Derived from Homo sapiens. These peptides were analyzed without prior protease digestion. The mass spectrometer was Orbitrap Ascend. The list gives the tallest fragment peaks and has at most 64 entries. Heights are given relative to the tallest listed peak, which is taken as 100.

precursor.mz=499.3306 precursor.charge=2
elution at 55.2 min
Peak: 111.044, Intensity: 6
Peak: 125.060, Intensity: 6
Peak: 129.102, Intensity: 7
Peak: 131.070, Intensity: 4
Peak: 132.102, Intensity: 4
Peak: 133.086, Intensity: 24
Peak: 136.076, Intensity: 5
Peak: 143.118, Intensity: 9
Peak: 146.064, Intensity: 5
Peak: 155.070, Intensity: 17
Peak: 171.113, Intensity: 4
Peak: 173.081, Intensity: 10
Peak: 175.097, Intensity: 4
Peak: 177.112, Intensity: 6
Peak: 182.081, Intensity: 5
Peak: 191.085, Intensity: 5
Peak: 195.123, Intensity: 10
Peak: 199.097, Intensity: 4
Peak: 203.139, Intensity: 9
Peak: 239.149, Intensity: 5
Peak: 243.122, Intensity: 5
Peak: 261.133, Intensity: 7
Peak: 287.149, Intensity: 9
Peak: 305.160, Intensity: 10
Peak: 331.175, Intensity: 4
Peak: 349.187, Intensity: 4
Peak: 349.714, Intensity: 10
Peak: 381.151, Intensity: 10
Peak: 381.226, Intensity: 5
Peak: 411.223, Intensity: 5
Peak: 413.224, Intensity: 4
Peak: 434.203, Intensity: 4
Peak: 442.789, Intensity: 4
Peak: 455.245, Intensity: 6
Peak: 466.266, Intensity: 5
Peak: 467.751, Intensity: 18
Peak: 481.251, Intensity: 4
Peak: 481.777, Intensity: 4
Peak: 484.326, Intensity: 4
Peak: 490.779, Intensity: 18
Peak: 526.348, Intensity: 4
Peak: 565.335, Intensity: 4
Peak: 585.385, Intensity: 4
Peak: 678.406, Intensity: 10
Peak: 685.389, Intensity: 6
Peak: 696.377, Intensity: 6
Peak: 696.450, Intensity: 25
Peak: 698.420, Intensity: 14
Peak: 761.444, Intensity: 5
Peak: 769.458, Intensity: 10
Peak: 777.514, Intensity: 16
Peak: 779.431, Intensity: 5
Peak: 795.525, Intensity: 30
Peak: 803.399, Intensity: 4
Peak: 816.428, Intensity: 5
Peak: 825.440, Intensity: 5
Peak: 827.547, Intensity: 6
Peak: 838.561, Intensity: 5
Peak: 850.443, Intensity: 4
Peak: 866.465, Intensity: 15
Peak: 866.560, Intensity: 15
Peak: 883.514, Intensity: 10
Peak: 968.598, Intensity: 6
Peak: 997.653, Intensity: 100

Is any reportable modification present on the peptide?
No, none.

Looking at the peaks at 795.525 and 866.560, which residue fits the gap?
A residue mass of 71.037, that of alanine (A), matches the observed gap of 71.035.

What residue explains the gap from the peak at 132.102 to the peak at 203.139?
The residue matching the gap of 71.037 is alanine (A), residue mass 71.037.

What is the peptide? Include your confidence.
AVQRLKVAL (confidence 98%)

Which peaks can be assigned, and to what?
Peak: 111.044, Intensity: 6 [?]
Peak: 125.060, Intensity: 6 [?]
Peak: 129.102, Intensity: 7 [?]
Peak: 131.070, Intensity: 4 [?]
Peak: 132.102, Intensity: 4 [y1]
Peak: 133.086, Intensity: 24 [?]
Peak: 136.076, Intensity: 5 [?]
Peak: 143.118, Intensity: 9 [a2]
Peak: 146.064, Intensity: 5 [?]
Peak: 155.070, Intensity: 17 [?]
Peak: 171.113, Intensity: 4 [b2]
Peak: 173.081, Intensity: 10 [?]
Peak: 175.097, Intensity: 4 [?]
Peak: 177.112, Intensity: 6 [?]
Peak: 182.081, Intensity: 5 [?]
Peak: 191.085, Intensity: 5 [?]
Peak: 195.123, Intensity: 10 [?]
Peak: 199.097, Intensity: 4 [?]
Peak: 203.139, Intensity: 9 [y2]
Peak: 239.149, Intensity: 5 [?]
Peak: 243.122, Intensity: 5 [?]
Peak: 261.133, Intensity: 7 [?]
Peak: 287.149, Intensity: 9 [?]
Peak: 305.160, Intensity: 10 [?]
Peak: 331.175, Intensity: 4 [?]
Peak: 349.187, Intensity: 4 [?]
Peak: 349.714, Intensity: 10 [?]
Peak: 381.151, Intensity: 10 [?]
Peak: 381.226, Intensity: 5 [?]
Peak: 411.223, Intensity: 5 [?]
Peak: 413.224, Intensity: 4 [?]
Peak: 434.203, Intensity: 4 [?]
Peak: 442.789, Intensity: 4 [?]
Peak: 455.245, Intensity: 6 [?]
Peak: 466.266, Intensity: 5 [?]
Peak: 467.751, Intensity: 18 [?]
Peak: 481.251, Intensity: 4 [?]
Peak: 481.777, Intensity: 4 [?]
Peak: 484.326, Intensity: 4 [?]
Peak: 490.779, Intensity: 18 [?]
Peak: 526.348, Intensity: 4 [?]
Peak: 565.335, Intensity: 4 [?]
Peak: 585.385, Intensity: 4 [?]
Peak: 678.406, Intensity: 10 [?]
Peak: 685.389, Intensity: 6 [?]
Peak: 696.377, Intensity: 6 [?]
Peak: 696.450, Intensity: 25 [b6]
Peak: 698.420, Intensity: 14 [?]
Peak: 761.444, Intensity: 5 [?]
Peak: 769.458, Intensity: 10 [?]
Peak: 777.514, Intensity: 16 [b7-H2O]
Peak: 779.431, Intensity: 5 [?]
Peak: 795.525, Intensity: 30 [b7]
Peak: 803.399, Intensity: 4 [?]
Peak: 816.428, Intensity: 5 [?]
Peak: 825.440, Intensity: 5 [?]
Peak: 827.547, Intensity: 6 [y7]
Peak: 838.561, Intensity: 5 [a8]
Peak: 850.443, Intensity: 4 [?]
Peak: 866.465, Intensity: 15 [?]
Peak: 866.560, Intensity: 15 [b8]
Peak: 883.514, Intensity: 10 [?]
Peak: 968.598, Intensity: 6 [?]
Peak: 997.653, Intensity: 100 [p]